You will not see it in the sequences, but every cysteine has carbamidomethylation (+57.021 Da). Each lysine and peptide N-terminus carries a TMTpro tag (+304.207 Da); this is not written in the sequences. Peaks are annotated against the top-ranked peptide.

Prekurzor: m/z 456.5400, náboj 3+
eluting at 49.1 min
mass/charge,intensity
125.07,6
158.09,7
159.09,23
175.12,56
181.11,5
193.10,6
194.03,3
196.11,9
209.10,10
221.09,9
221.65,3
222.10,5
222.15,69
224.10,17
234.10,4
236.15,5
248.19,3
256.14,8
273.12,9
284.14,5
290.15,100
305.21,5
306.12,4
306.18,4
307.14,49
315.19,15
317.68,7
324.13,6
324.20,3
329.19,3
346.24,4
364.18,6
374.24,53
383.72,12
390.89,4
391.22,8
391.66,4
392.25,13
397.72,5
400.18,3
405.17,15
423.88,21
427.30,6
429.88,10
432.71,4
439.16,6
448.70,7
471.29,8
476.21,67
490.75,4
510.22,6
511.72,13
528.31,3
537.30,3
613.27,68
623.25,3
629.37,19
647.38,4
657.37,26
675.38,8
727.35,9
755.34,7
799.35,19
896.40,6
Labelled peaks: 175.12 = y1+ +R; 290.15 = y2+ +D; 405.17 = y3+ +D; 476.21 = y4+ +A; 613.27 = y5+ +H; 307.14 = y5++; 799.35 = y6+ +W; 400.18 = y6++; 896.40 = y7+ +P; 448.70 = y7++; 755.34 = b3+ +S[Phospho]PW; 158.09 = y1-NH3+; 273.12 = y2-NH3+; 391.66 = y6-NH3++; 471.29 = b2-H3PO4+; 657.37 = b3-H3PO4+; 397.72 = b4-H3PO4++; 490.75 = b6-H3PO4++; 727.35 = a3+; 423.88 = p-H3PO4+++; 181.11 = int HA-CO; 209.10 = int HA; 256.14 = int PW-CO; 284.14 = int PW; 324.13 = int HAD; 439.16 = int HADD; 159.09 = immonium W; 305.21 = tag ion
ID: S[Phospho]PWHADDR (very high)
Mods: phosphorylation on S1
Error: -0.7 ppm
Explained intensity: 61%
From protein: Protein DENND6B (DENND6B, Q8NEG7)
Position in protein: 106-113
Taxon: Homo sapiens
Precursor neutral mass: 1366.598 Da

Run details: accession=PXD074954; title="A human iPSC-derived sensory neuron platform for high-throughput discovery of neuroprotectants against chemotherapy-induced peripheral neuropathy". Origin (species): Homo sapiens. Experimental condition: run type: fraction series; extract: Fe-NTA phosphopeptide enrichment; fraction: 9. Digestion of the proteins employed trypsin. Acquisition details: instrument Orbitrap Ascend, fragmentation HCD.